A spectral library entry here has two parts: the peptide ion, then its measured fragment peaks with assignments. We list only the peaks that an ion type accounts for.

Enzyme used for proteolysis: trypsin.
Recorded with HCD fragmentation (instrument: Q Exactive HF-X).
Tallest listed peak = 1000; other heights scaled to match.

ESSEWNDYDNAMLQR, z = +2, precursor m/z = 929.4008
productMz:102.057, relInt:245, assignment:a1
productMz:159.094, relInt:526, assignment:immonium W
productMz:175.121, relInt:434, assignment:y1
productMz:199.074, relInt:327, assignment:b2-H2O
productMz:217.085, relInt:343, assignment:b2
productMz:286.108, relInt:251, assignment:b3-H2O
productMz:303.181, relInt:452, assignment:y2
productMz:415.151, relInt:236, assignment:b4-H2O
productMz:416.267, relInt:545, assignment:y3
productMz:433.162, relInt:222, assignment:b4
productMz:547.310, relInt:402, assignment:y4
productMz:601.230, relInt:168, assignment:b5-H2O
productMz:618.349, relInt:222, assignment:y5
productMz:732.393, relInt:444, assignment:y6
productMz:847.422, relInt:602, assignment:y7
productMz:1010.486, relInt:578, assignment:y8
productMz:1125.512, relInt:612, assignment:y9
productMz:1239.558, relInt:1000, assignment:y10
productMz:1425.641, relInt:455, assignment:y11
Reliability: 99%

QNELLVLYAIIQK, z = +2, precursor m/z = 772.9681
productMz:101.073, relInt:294, assignment:a1
productMz:129.104, relInt:411, assignment:y1-H2O
productMz:136.077, relInt:398, assignment:immonium Y
productMz:147.115, relInt:358, assignment:y1
productMz:226.086, relInt:264, assignment:b2-NH3
productMz:242.154, relInt:308, assignment:int IQ
productMz:243.113, relInt:306, assignment:b2
productMz:275.175, relInt:635, assignment:y2
productMz:348.196, relInt:358, assignment:int LYA
productMz:355.130, relInt:872, assignment:b3-NH3
productMz:372.159, relInt:332, assignment:b3
productMz:388.261, relInt:349, assignment:y3
productMz:468.214, relInt:815, assignment:b4-NH3
productMz:485.238, relInt:268, assignment:b4
productMz:501.344, relInt:269, assignment:y4
productMz:572.386, relInt:324, assignment:y5
productMz:581.302, relInt:507, assignment:b5-NH3
productMz:735.451, relInt:680, assignment:y6
productMz:763.958, relInt:601, assignment:p-H2O^2+
productMz:848.542, relInt:830, assignment:y7
productMz:947.607, relInt:1000, assignment:y8
productMz:1060.685, relInt:623, assignment:y9
Reliability: 99%

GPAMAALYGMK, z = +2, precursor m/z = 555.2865
productMz:127.088, relInt:887, assignment:a2
productMz:129.104, relInt:282, assignment:y1-H2O
productMz:136.078, relInt:196, assignment:immonium Y
productMz:147.115, relInt:271, assignment:y1
productMz:155.084, relInt:1000, assignment:b2
productMz:169.100, relInt:163, assignment:int PA
productMz:226.122, relInt:978, assignment:b3
productMz:335.179, relInt:411, assignment:y3
productMz:442.221, relInt:199, assignment:int PAMAA
productMz:498.245, relInt:377, assignment:y4
productMz:611.330, relInt:199, assignment:y5
productMz:682.368, relInt:463, assignment:y6
productMz:753.407, relInt:879, assignment:y7
productMz:884.452, relInt:622, assignment:y8
productMz:955.485, relInt:568, assignment:y9
Reliability: 99%